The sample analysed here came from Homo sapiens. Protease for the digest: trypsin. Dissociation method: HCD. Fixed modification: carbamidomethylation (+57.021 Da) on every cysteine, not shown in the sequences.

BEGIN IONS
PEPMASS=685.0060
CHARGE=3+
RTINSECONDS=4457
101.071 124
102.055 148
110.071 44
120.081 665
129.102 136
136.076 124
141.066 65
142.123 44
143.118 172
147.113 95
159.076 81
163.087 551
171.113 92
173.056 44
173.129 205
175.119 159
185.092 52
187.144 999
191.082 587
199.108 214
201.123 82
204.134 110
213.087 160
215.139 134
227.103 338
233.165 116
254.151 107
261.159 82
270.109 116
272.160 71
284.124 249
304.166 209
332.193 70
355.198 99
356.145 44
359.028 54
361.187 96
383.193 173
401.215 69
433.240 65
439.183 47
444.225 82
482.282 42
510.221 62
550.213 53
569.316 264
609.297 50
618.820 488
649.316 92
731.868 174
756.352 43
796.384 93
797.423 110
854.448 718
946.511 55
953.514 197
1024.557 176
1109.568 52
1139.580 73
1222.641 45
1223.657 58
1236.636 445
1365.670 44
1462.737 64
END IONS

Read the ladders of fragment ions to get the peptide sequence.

Taking the precursor at m/z 685.0060 with its charge of 3+, we get a neutral mass of 2051.996 Da.

y fragments, read from the C-terminus, starting with one water and one proton (19.018):
y1 175.119: +156.101 = R
y ion 482.282: +307.163 = a gap that this step does not resolve
y ion 569.316: +87.034 = S
y ion 797.423: +228.107 = a gap that fits D + L/I, or E + V, or M + P (order open)
y ion 854.448: +57.025 = G
y ion 953.514: +99.066 = V
y ion 1024.557: +71.043 = A
y ion 1139.580: +115.023 = D
y ion 1236.636: +97.056 = P
y ion 1365.670: +129.034 = E
y ion 1462.737: +97.067 = P
MH+ exceeds the last y ion by 590.27, corresponding to a gap that this step does not resolve

Here is the b series, read from the N-terminus and starting from a proton (1.007):
b1 191.082: +190.075 = F with the terminal +43.01
b2 304.166: +113.084 = L/I
b3 361.187: +57.021 = G

Joining the ladders at b 361.187 and y 1462.737: 230.09 = a gap that fits E + T (order open)

The steps fix (+43.01)-FLG(230.09 Da)PEPDAVG(228.107 Da)S(307.163 Da)R, where a mass stands for residues that they leave open. Leu and Ile weigh the same, so both are written L.

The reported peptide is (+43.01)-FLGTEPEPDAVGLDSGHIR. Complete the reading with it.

- TE: calculated 230.090, observed 230.09
- LD: calculated 228.111, observed 228.107
- GHI: calculated 307.164, observed 307.163
Calculated mass 2051.991 Da; observed 2051.996 Da.

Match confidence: 99%
Fragment annotation: [(854.448, "y8"), (120.081, "immonium F"), (191.082, "b1"), (163.087, "a1"), (618.820, "y12++"), (1236.636, "y12"), (227.103, "EP internal"), (569.316, "y5"), (284.124, "PDA internal"), (199.108, "EP-CO internal"), (304.166, "b2"), (953.514, "y9"), (1024.557, "y10"), (731.868, "y14++"), (383.193, "PDAV internal"), (143.118, "LG-CO internal"), (213.087, "PD internal"), (175.119, "y1"), (102.055, "immonium E"), (797.423, "y7"), (254.151, "LGT-H2O internal"), (361.187, "b3"), (796.384, "y15++"), (171.113, "LG internal"), (444.225, "b4-H2O"), (159.076, "GT internal"), (1139.580, "y11"), (272.160, "LGT internal"), (141.066, "GT-H2O internal"), (1462.737, "y14"), (510.221, "PEPDA internal"), (185.092, "PD-CO internal"), (439.183, "PEPD internal"), (1365.670, "y13"), (110.071, "immonium H"), (356.145, "EPE internal"), (482.282, "y4")]